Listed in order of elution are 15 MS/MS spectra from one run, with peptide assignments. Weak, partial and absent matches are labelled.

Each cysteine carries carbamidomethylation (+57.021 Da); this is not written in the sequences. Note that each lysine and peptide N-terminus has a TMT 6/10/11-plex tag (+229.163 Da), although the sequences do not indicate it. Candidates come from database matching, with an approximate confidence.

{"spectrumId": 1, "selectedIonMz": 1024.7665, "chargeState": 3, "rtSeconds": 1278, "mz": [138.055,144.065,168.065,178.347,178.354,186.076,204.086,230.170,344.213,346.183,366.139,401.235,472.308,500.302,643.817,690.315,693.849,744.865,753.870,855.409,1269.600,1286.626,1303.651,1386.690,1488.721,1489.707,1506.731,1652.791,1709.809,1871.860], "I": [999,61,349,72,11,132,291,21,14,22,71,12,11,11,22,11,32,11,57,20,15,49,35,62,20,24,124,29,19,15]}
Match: NGVN(+1768.64)GTGENGR, probability 0.90
Ion assignments: ox HexNAc fragment at 138.06, ox HexNAc fragment at 144.07, ox HexNAc-2H2O at 168.07, ox HexNAc-H2O at 186.08, ox HexNAc at 204.09, whole tag at 230.17, b1 at 344.21, y3 at 346.18, ox HexHexNAc at 366.14, b2 at 401.24, a3 at 472.31, b3 at 500.30, y7 at 690.32, Y1 2+ at 753.87, Y2 2+ at 855.41, Y0 at 1303.65, Y1 at 1506.73, Y1+Fuc at 1652.79, Y2 at 1709.81, Y3 at 1871.86

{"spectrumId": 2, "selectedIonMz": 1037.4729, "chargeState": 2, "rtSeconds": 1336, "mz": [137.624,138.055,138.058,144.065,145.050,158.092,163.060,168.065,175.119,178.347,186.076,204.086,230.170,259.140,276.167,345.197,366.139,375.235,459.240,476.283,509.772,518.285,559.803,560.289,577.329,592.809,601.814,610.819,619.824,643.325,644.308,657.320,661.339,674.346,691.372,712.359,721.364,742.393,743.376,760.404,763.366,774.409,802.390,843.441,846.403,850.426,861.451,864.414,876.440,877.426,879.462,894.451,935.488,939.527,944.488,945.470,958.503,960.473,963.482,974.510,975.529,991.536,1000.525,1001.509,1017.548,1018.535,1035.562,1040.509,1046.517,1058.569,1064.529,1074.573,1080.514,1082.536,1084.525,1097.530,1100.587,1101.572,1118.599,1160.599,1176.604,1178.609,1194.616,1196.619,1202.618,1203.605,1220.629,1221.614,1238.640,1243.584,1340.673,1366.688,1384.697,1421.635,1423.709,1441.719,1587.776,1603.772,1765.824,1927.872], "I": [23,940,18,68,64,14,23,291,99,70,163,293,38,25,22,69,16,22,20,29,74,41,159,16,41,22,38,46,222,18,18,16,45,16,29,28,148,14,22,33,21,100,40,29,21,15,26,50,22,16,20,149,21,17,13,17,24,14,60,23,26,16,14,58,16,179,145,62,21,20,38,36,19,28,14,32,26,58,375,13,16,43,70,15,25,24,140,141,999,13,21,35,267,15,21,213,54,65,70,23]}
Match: DN(+1038.38)TTVTR, probability 0.90
Ion assignments: ox HexNAc fragment at 138.06, ox HexNAc fragment at 144.07, y1-NH3 at 158.09, ox HexNAc-2H2O at 168.07, y1 at 175.12, ox HexNAc-H2O at 186.08, ox HexNAc at 204.09, whole tag at 230.17, y2-NH3 at 259.14, y2 at 276.17, b1 at 345.20, ox HexHexNAc at 366.14, y3 at 375.24, b2 at 459.24, y4 at 476.28, Y0 2+ at 518.29, b3 at 560.29, y5 at 577.33, Y1 2+ at 619.82, b4-H2O at 643.33, b4-NH3 at 644.31, b4 at 661.34, y6-NH3 at 674.35, y6 at 691.37, Y2 2+ at 721.36, b5-H2O at 742.39, b5-NH3 at 743.38, b5 at 760.40, Y3 2+ at 802.39, b6-H2O at 843.44, b6 at 861.45, Y0 at 1035.56, Y1 at 1238.64, Y1+Fuc at 1384.70, Y2 at 1441.72, Y2+Fuc at 1587.78, Y3 at 1603.77, Y4 at 1765.82, Y5 at 1927.87

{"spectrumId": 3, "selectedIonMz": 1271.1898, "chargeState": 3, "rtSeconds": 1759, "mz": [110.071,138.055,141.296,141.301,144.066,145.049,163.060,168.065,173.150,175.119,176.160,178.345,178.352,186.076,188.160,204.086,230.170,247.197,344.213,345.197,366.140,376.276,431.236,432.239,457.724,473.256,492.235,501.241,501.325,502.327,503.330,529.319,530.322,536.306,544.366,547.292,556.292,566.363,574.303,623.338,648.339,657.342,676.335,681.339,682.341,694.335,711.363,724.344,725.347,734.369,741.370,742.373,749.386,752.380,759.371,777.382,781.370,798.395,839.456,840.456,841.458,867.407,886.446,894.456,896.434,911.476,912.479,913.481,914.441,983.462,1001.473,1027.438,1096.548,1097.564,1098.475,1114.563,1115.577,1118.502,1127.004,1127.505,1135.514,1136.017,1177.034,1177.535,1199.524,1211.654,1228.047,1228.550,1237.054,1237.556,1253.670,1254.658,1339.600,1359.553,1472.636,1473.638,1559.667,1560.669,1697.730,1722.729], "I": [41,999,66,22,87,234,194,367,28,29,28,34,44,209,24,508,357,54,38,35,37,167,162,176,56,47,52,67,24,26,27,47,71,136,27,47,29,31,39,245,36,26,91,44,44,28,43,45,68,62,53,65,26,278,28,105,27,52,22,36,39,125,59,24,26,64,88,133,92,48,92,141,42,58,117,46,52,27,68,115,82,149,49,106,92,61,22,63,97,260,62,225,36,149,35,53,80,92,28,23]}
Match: N(+1540.53)ETHSICTACDESCK isolated at M+1, probability 0.90
Ion assignments: H immonium at 110.07, ox HexNAc fragment at 138.06, ox HexNAc fragment at 144.07, ox HexNAc-2H2O at 168.07, ox HexNAc-H2O at 186.08, ox HexNAc at 204.09, whole tag at 230.17, b1 at 344.21, ox HexHexNAc at 366.14, y1 at 376.28, b2 at 473.26, y2 at 536.31, b3-H2O at 556.29, b3 at 574.30, y3 at 623.34, b4-NH3 at 694.34, b4 at 711.36, y4-H2O at 734.37, y4 at 752.38, b5-NH3 at 781.37, b5 at 798.40, y5 at 867.41, b6-NH3 at 894.46, b6 at 911.48, b6 13C at 912.48, y6 at 1027.44, y7 at 1098.48, Y0 2+ at 1135.51, Y0 2+ 13C at 1136.02, y8 at 1199.52, Y1 2+ at 1237.05, Y1 2+ 13C at 1237.56, y9 at 1359.55, y10 at 1472.64, y10 13C at 1473.64, y11 at 1559.67, y11 13C at 1560.67

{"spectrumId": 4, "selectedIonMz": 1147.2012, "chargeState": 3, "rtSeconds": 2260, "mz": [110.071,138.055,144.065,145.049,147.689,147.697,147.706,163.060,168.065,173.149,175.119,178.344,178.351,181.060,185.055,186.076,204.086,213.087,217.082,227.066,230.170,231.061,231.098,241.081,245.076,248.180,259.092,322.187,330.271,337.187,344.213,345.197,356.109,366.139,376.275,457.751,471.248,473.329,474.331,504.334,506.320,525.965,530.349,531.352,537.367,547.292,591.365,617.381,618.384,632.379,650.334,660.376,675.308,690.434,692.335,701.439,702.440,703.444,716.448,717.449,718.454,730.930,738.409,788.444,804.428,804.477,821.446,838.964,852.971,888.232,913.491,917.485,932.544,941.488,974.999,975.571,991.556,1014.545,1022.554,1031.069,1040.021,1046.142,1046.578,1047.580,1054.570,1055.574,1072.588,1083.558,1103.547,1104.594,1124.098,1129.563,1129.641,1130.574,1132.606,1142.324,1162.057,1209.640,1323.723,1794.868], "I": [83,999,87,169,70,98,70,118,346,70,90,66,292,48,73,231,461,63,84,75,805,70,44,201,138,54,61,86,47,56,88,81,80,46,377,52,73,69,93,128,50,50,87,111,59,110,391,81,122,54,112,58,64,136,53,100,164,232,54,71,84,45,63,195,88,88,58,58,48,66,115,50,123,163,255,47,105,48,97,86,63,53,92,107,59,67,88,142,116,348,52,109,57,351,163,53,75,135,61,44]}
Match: not identified

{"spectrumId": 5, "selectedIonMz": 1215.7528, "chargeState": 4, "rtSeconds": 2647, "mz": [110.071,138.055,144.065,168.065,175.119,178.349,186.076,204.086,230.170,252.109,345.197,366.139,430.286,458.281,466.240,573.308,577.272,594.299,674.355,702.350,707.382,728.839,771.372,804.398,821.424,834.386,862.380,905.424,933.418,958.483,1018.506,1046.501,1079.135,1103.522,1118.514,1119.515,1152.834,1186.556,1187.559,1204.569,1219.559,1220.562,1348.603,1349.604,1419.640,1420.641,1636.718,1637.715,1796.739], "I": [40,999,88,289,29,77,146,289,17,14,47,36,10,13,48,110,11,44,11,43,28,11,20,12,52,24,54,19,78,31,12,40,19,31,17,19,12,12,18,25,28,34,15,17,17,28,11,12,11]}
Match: no reliable match

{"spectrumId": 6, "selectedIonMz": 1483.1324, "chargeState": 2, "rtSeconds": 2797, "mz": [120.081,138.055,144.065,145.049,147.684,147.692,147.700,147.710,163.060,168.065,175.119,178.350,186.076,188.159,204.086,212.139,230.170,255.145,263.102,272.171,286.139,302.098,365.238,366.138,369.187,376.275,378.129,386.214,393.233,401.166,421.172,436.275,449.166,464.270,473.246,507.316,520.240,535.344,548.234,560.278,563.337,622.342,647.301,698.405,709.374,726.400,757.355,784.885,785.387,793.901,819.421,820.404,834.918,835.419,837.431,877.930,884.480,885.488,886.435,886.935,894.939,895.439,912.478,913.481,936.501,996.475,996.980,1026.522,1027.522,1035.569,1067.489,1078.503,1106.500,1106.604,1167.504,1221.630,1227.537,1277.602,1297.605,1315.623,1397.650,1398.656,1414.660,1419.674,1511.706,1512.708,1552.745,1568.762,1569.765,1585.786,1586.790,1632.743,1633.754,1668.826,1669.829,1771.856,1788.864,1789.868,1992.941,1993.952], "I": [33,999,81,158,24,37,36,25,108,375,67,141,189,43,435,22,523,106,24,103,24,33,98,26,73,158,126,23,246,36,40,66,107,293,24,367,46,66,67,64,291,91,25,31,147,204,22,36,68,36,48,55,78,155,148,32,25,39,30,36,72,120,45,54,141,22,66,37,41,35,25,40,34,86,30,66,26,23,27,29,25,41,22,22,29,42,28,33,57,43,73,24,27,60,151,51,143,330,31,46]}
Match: YAVYWN(+1378.48)SSNPR isolated at M+1, probability 0.90
Ion assignments: ox HexNAc fragment at 138.06, ox HexNAc fragment at 144.07, ox HexNAc-2H2O at 168.07, y1 at 175.12, ox HexNAc-H2O at 186.08, ox HexNAc at 204.09, whole tag at 230.17, y2-NH3 at 255.15, y2 at 272.17, a1 at 365.24, ox HexHexNAc at 366.14, y3-NH3 at 369.19, y3 at 386.21, b1 at 393.23, a2 at 436.28, b2 at 464.27, y4 at 473.25, a3 at 535.34, y5 at 560.28, b3 at 563.34, a4 at 698.41, b4 at 726.40, a5 at 884.48, a5 13C at 885.49, Y1 2+ at 894.94, Y1 2+ 13C at 895.44, b5 at 912.48, b5 13C at 913.48, Y2 2+ at 996.48, Y2 2+ 13C at 996.98, b6 at 1026.52, b6 13C at 1027.52, b9-NH3 at 1297.61, Y0 at 1585.79, Y0 13C at 1586.79, Y1 at 1788.86, Y1 13C at 1789.87

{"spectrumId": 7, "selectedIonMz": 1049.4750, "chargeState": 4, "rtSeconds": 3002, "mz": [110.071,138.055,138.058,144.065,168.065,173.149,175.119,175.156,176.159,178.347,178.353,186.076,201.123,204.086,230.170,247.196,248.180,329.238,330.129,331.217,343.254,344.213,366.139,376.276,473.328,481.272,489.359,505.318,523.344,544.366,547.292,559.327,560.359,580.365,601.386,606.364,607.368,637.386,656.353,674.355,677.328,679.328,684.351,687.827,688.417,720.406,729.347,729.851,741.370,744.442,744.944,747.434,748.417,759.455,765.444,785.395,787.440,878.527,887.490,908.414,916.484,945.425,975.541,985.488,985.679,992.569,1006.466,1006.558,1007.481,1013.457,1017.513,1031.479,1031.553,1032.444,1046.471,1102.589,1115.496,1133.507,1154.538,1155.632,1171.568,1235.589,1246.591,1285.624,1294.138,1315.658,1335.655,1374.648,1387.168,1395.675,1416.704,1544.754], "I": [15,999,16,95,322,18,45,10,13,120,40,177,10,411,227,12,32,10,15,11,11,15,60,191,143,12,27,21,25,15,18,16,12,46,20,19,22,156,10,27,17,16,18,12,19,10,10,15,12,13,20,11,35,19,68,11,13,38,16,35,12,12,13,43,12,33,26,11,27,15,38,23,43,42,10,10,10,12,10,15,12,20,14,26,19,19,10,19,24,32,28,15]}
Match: NHTCTSLQTCYNLQGGFK, glycosylated (about 1607 Da of glycan, composition uncertain), taking the precursor as the M+1 isotope peak, probability 0.90
Ion assignments: H immonium at 110.07, ox HexNAc fragment at 138.06, ox HexNAc fragment at 144.07, ox HexNAc-2H2O at 168.07, ox HexNAc-H2O at 186.08, SL internal at 201.12, ox HexNAc at 204.09, whole tag at 230.17, b1 at 344.21, ox HexHexNAc at 366.14, y1 at 376.28, b2 at 481.27, y2 at 523.34, y3 at 580.37, y4 at 637.39, y5-NH3 at 748.42, y5 at 765.44, y6 at 878.53, y7-NH3 at 975.54, y7 at 992.57, b8-NH3 at 1154.54, y8 at 1155.63, b8 at 1171.57, Y0 2+ at 1294.14, y9 at 1315.66, Y1 2+ at 1395.68, y10 at 1416.70, y11 at 1544.75

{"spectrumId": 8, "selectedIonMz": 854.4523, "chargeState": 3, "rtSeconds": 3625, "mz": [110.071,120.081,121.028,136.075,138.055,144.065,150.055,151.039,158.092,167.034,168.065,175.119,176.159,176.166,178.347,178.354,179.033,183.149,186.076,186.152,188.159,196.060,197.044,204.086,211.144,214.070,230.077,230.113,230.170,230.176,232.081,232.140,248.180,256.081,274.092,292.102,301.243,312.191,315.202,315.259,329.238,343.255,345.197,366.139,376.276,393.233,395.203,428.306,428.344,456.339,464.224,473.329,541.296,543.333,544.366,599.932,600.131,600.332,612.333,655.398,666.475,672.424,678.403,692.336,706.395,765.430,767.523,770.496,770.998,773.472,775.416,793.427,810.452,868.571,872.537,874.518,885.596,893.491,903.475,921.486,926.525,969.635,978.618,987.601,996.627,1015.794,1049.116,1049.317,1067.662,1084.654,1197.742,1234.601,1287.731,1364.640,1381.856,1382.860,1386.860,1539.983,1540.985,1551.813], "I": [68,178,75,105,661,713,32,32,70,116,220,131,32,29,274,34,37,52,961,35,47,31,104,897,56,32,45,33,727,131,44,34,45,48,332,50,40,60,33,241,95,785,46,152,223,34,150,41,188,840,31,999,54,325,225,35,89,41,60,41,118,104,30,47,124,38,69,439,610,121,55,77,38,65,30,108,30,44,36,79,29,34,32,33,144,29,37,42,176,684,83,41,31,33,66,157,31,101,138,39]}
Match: LIPLTTQAPK and O-linked sugar of composition HexNAc2Hex2NeuAc1 (+1021.360 Da), position not fixed by the fragments, probability 0.90
Ion assignments: ox HexNAc fragment at 138.06, ox HexNAc fragment at 144.07, ox HexNAc-2H2O at 168.07, IP-CO internal at 183.15, ox HexNAc-H2O at 186.08, ox HexNAc at 204.09, IP internal at 211.14, TQ internal at 230.11, whole tag at 230.17, ox NeuAc-H2O at 274.09, ox NeuAc at 292.10, PLT internal at 312.19, a1 at 315.26, b1 at 343.26, ox HexHexNAc at 366.14, y1 at 376.28, a2 at 428.34, b2 at 456.34, y2 at 473.33, PLTTQ internal at 541.30, y3 at 544.37, PLTTQA internal at 612.33, y4-NH3 at 655.40, b4 at 666.48, y4 at 672.42, b5 at 767.52, Y0 2+ at 770.50, Y0 2+ 13C at 771.00, y5 at 773.47, b6 at 868.57, y6 at 874.52, b7-H2O at 978.62, y7 at 987.60, b7 at 996.63, b8 at 1067.66, y8 at 1084.65, y9 at 1197.74, Y0 at 1539.98, Y0 13C at 1540.99

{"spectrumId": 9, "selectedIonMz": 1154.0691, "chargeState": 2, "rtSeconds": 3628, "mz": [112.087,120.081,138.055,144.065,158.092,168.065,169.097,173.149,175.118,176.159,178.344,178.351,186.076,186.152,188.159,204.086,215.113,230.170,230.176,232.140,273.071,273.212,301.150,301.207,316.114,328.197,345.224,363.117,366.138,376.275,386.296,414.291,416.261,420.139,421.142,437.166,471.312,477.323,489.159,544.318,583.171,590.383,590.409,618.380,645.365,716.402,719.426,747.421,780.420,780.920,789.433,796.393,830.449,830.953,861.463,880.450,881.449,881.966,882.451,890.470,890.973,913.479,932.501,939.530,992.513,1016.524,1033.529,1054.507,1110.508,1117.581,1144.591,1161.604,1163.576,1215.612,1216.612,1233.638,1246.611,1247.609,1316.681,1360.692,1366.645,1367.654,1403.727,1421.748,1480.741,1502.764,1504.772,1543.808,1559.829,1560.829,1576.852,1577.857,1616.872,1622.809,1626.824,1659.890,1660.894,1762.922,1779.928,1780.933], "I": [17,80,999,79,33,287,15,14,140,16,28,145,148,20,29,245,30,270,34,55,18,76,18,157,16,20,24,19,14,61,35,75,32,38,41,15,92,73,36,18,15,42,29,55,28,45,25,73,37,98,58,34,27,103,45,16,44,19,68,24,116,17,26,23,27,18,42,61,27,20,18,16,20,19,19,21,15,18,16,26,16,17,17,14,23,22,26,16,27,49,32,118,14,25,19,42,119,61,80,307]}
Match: ALGFEN(+730.26)ATQALGR, probability 0.90
Ion assignments: R-NH3 immonium at 112.09, F immonium at 120.08, ox HexNAc fragment at 138.06, ox HexNAc fragment at 144.07, y1-NH3 at 158.09, ox HexNAc-2H2O at 168.07, y1 at 175.12, ox HexNAc-H2O at 186.08, ox HexNAc at 204.09, y2-NH3 at 215.11, whole tag at 230.17, y2 at 232.14, a1 at 273.21, ATQ internal at 301.15, b1 at 301.21, y3-NH3 at 328.20, y3 at 345.22, ox HexHexNAc at 366.14, a2 at 386.30, b2 at 414.29, y4 at 416.26, b3 at 471.31, y5 at 544.32, a4 at 590.38, b4 at 618.38, y6 at 645.37, y7 at 716.40, a5 at 719.43, b5 at 747.42, y8 at 830.45, b6 at 861.46, Y1 2+ at 890.47, b7 at 932.50, b8-NH3 at 1016.52, b9-NH3 at 1144.59, b9 at 1161.60, y11 at 1163.58, b10-NH3 at 1215.61, b10-NH3 13C at 1216.61, Y0 at 1576.85, Y1 at 1779.93

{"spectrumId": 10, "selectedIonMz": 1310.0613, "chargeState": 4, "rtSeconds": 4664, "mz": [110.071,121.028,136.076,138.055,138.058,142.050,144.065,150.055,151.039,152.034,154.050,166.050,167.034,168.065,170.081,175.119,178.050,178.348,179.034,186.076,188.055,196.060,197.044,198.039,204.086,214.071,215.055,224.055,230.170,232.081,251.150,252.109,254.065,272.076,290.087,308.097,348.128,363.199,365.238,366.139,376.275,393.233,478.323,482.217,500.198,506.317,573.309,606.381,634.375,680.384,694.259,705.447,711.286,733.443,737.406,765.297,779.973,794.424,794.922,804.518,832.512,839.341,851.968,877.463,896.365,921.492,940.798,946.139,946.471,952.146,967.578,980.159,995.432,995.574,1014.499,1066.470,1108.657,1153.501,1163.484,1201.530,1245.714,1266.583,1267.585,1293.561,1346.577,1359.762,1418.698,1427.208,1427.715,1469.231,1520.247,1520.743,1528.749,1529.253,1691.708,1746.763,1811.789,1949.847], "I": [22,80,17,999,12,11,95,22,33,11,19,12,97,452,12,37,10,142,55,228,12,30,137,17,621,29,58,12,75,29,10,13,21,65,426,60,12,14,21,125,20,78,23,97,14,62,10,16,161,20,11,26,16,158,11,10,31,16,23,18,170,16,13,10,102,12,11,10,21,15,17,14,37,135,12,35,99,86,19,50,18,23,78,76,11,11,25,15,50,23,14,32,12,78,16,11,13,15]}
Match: YIQVVYLHNNNISAVGQNDFCR plus an N-glycan near 2384 Da; its composition is open, probability 0.90
Ion assignments: H immonium at 110.07, Y immonium at 136.08, ox HexNAc fragment at 138.06, ox HexNAc fragment at 144.07, ox HexNAc-2H2O at 168.07, y1 at 175.12, ox HexNAc-H2O at 186.08, ox HexNAc at 204.09, whole tag at 230.17, LH internal at 251.15, HN internal at 252.11, a1 at 365.24, ox HexHexNAc at 366.14, b1 at 393.23, a2 at 478.32, y3 at 482.22, b2 at 506.32, a3 at 606.38, b3 at 634.38, b9 2+ at 680.38, y5-NH3 at 694.26, a4 at 705.45, y5 at 711.29, b4 at 733.44, b10 2+ at 737.41, b11 2+ at 794.42, b11 2+ 13C at 794.92, a5 at 804.52, b5 at 832.51, y6 at 839.34, y7 at 896.37, b14-NH3 2+ at 921.49, a6 at 967.58, y8 at 995.43, b6 at 995.57, y9 at 1066.47, b7 at 1108.66, y10 at 1153.50, b8 at 1245.71, y11 at 1266.58, b9 at 1359.76, Y0 2+ at 1427.21, Y0 2+ 13C at 1427.72, Y1 2+ at 1528.75

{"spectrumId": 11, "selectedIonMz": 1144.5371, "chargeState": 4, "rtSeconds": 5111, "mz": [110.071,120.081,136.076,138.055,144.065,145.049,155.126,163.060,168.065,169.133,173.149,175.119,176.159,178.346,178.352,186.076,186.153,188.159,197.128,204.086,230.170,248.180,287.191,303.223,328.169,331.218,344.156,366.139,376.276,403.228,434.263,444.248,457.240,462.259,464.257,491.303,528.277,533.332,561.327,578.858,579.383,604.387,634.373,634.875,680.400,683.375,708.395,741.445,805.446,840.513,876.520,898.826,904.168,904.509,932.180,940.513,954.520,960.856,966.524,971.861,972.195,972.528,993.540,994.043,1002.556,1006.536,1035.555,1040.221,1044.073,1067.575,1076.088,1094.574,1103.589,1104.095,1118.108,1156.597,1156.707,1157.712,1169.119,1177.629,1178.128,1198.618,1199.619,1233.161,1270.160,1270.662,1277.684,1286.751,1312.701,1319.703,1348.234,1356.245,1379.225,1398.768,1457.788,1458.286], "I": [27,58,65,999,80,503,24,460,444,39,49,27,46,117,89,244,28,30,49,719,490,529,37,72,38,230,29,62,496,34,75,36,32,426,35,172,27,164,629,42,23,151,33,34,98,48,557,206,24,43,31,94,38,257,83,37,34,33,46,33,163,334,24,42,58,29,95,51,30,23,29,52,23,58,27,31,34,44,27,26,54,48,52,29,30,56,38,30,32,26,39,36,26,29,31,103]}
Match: no peptide assigned

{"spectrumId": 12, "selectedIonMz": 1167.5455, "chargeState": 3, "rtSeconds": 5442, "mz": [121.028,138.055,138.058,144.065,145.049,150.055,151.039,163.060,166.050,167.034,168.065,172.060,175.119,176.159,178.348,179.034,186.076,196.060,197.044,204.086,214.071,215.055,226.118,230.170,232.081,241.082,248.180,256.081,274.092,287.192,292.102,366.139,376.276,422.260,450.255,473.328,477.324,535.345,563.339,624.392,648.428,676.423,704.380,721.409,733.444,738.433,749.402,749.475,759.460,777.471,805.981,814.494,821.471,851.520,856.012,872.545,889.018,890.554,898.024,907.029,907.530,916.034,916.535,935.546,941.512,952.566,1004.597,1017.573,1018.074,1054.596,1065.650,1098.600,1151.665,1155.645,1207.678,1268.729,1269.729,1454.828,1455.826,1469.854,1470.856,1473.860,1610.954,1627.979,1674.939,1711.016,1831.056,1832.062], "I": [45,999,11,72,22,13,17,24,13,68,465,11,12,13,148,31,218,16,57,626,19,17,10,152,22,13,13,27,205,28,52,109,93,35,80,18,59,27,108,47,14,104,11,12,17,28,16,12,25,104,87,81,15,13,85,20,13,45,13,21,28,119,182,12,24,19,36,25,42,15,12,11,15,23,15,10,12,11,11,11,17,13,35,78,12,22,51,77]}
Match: GYLLTLN(+1872.65)FTK, probability 0.90
Ion assignments: ox HexNAc fragment at 138.06, ox HexNAc fragment at 144.07, ox HexNAc-2H2O at 168.07, ox HexNAc-H2O at 186.08, ox HexNAc at 204.09, whole tag at 230.17, ox NeuAc-H2O at 274.09, b1 at 287.19, ox NeuAc at 292.10, ox HexHexNAc at 366.14, y1 at 376.28, a2 at 422.26, b2 at 450.26, y2 at 477.32, a3 at 535.35, b3 at 563.34, y3 at 624.39, a4 at 648.43, b4 at 676.42, y4-NH3 at 721.41, y4 at 738.43, a5 at 749.48, b5-H2O at 759.46, b5 at 777.47, Y0 2+ at 814.49, y5 at 851.52, b6-H2O at 872.55, b6 at 890.55, Y1 2+ at 916.03, Y1 2+ 13C at 916.54, y6-NH3 at 935.55, y6 at 952.57, b7 at 1004.60, Y2 2+ at 1017.57, Y2 2+ 13C at 1018.07, y7 at 1065.65, Y3 2+ at 1098.60, b8 at 1151.67, Y0 at 1627.98, Y1 at 1831.06, Y1 13C at 1832.06

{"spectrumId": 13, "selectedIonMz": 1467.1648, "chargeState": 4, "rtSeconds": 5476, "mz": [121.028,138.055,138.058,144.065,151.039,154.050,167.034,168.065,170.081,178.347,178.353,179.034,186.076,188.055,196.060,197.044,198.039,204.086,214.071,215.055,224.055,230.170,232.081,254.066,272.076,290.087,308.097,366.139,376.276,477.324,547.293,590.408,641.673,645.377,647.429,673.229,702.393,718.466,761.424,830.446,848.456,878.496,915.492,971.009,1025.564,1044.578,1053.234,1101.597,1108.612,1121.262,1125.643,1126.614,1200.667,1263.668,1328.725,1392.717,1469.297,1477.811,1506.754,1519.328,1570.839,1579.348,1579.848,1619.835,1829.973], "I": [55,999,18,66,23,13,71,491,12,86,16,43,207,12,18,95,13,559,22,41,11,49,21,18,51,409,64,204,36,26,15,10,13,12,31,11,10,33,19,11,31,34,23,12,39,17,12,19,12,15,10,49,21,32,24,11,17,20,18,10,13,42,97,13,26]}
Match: N(+2908.98)LTSPVGVQPILNEHTFCAGLTK isolated at M+2, probability 0.90
Ion assignments: ox HexNAc fragment at 138.06, ox HexNAc fragment at 144.07, ox HexNAc-2H2O at 168.07, ox HexNAc-H2O at 186.08, ox HexNAc at 204.09, whole tag at 230.17, ox NeuGc-H2O at 290.09, ox NeuGc at 308.10, ox HexHexNAc at 366.14, y1 at 376.28, y2 at 477.32, y3 at 590.41, b4 at 645.38, y4 at 647.43, y5 at 718.47, y6 at 878.50, y14 2+ at 915.49, y15-NH3 2+ at 971.01, y7 at 1025.56, Y1 3+ at 1053.23, b9-NH3 at 1108.61, b9 at 1125.64, y8 at 1126.61, y9 at 1263.67, y10 at 1392.72, Y0 2+ at 1477.81, y11 at 1506.75, Y1 2+ at 1579.35, Y1 2+ 13C at 1579.85, y12 at 1619.84, y14 at 1829.97

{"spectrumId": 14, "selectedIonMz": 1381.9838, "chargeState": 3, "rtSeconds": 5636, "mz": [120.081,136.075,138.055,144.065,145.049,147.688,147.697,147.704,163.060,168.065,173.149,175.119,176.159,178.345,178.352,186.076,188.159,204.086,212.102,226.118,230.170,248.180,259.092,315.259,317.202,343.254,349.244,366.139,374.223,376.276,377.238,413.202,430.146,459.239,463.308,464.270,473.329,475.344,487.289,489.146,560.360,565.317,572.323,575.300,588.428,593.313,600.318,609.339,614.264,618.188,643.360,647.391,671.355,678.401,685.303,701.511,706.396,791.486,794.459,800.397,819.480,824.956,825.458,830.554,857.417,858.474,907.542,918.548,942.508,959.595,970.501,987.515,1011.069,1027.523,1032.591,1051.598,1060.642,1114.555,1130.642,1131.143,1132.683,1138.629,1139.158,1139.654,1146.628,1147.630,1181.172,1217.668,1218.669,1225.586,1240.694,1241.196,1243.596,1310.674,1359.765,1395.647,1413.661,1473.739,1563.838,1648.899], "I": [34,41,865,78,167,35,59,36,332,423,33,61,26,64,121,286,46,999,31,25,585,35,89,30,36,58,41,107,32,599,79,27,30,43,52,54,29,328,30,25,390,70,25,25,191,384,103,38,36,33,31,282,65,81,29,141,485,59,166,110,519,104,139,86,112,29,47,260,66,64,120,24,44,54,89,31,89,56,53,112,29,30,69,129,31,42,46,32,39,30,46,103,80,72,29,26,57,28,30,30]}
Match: FSELIVNN(+1864.63)ATEELLVK isolated at M+2, probability 0.90
Ion assignments: F immonium at 120.08, ox HexNAc fragment at 138.06, ox HexNAc fragment at 144.07, ox HexNAc-2H2O at 168.07, ox HexNAc-H2O at 186.08, ox HexNAc at 204.09, whole tag at 230.17, EE internal at 259.09, a1 at 349.24, ox HexHexNAc at 366.14, y1 at 376.28, b1 at 377.24, b2 at 464.27, y2 at 475.34, a3 at 565.32, b3-H2O at 575.30, y3 at 588.43, b3 at 593.31, a4 at 678.40, y4 at 701.51, b4 at 706.40, a5 at 791.49, b5 at 819.48, y5 at 830.55, b6 at 918.55, y6 at 959.60, b7 at 1032.59, y7 at 1060.64, Y0 2+ at 1139.16, Y0 2+ 13C at 1139.65, b8 at 1146.63, b8 13C at 1147.63, b9 at 1217.67, b9 13C at 1218.67, Y1 2+ at 1240.69, Y1 2+ 13C at 1241.20, y10 at 1359.77

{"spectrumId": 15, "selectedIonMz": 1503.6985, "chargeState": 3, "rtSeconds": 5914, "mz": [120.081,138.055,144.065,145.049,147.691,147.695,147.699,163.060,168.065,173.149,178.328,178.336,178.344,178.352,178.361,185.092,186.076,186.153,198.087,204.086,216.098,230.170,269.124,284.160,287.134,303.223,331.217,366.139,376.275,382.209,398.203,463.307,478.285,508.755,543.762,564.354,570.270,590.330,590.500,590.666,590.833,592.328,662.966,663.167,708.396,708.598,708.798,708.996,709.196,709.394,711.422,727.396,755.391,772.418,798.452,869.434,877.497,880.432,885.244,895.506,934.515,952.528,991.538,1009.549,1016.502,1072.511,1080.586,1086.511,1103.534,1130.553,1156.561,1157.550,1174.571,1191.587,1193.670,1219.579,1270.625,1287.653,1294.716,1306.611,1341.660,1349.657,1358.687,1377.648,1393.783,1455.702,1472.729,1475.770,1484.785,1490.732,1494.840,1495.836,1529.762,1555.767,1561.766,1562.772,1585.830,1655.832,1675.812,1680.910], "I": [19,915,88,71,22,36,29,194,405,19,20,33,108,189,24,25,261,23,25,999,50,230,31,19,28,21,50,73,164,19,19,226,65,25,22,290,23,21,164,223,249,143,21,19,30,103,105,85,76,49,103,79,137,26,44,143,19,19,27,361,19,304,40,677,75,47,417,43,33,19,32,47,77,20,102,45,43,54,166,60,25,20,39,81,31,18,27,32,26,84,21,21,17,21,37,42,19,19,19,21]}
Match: not identified

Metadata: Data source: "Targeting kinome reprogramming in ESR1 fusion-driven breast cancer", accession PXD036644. Species in the dataset: Homo sapiens and Mus musculus. Cryo-pulverized tumors lysed in 8M urea, LysC/trypsin digested, TMT11 labelled, high-pH RP fractionated (96 to 25 fractions); Fe-NTA phosphopeptide enrichment; Easy-nLC 1200 with Orbitrap Fusion Lumos, HCD. Recorded for this sample: material: patient-derived xenograft tumor; clinical group: ER-positive breast cancer; fraction: 05. Protease used: trypsin. Which fragmentation method? HCD.